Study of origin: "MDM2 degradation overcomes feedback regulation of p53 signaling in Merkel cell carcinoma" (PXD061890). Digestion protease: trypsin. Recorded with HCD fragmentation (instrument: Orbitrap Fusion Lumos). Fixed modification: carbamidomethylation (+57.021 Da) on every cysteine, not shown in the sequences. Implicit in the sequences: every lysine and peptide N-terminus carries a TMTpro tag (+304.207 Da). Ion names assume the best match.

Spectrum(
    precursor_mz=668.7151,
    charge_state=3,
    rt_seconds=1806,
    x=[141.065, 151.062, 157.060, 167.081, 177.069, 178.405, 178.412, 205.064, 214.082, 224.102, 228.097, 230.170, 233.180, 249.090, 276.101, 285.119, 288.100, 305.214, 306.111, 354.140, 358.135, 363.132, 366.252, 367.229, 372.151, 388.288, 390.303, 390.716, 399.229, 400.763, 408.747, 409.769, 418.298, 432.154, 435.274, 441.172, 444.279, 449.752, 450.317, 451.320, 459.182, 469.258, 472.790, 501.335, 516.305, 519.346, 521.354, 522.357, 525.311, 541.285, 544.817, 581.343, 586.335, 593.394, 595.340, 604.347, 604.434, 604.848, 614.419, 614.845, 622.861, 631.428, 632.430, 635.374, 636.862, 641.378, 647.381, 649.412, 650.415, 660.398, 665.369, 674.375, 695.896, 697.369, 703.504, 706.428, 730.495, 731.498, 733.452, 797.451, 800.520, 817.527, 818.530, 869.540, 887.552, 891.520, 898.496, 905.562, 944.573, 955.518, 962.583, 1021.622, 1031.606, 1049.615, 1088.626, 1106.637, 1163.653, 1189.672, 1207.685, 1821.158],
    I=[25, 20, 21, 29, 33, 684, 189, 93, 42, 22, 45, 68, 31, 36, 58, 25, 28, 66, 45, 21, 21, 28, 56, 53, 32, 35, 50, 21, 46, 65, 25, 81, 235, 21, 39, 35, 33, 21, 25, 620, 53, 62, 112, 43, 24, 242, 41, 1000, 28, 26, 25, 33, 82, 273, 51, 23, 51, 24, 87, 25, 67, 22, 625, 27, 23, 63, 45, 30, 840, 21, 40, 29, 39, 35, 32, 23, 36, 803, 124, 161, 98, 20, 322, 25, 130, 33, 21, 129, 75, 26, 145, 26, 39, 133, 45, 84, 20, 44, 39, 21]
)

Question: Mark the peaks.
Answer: 451.320 (y1 +K); 522.357 (y2 +A); 593.394 (y3 +A); 650.415 (y4 +G); 797.451 (y5 +M[Oxidation]); 399.229 (y5^2); 898.496 (y6 +T); 449.752 (y6^2); 955.518 (y7 +G); 418.298 (b1 +I); 519.346 (b2 +T); 632.430 (b3 +L); 731.498 (b4 +V); 818.530 (b5 +S); 905.562 (b6 +S); 962.583 (b7 +G); 1049.615 (b8 +S); 1106.637 (b9 +G); 1207.685 (b10 +T); 733.452 (y5-64); 367.229 (y5-64^2); 390.716 (y5-17^2); 891.520 (y7-64); 469.258 (y7-18^2); 541.285 (y9-18^2); 501.335 (b2-18); 614.419 (b3-18); 800.520 (b5-18); 887.552 (b6-18); 944.573 (b7-18); 1031.606 (b8-18); 1088.626 (b9-18); 1189.672 (b10-18); 390.303 (a1); 604.434 (a3); 703.504 (a4); 1021.622 (a8); 647.381 (p-64^3); 177.069 (int. M[Oxidation]G-28); 205.064 (int. M[Oxidation]G); 249.090 (int. TM[Oxidation]); 276.101 (int. M[Oxidation]GA); 288.100 (int. GTM[Oxidation]-18); 306.111 (int. GTM[Oxidation]); 363.132 (int. GTM[Oxidation]G); 305.214 (tag ion)

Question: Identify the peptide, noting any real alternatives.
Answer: ITLVSSGSGTM[Oxidation]GAAK
Posterior probability: 99%
Alternative assignments: n/a

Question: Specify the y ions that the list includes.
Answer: y1, y2, y3, y4, y5, y6 and y7.

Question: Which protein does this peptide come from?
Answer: Flotillin-1 (FLOT1, O75955), residues 378 to 392.

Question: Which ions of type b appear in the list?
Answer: b1, b2, b3, b4, b5, b6, b7, b8, b9 and b10.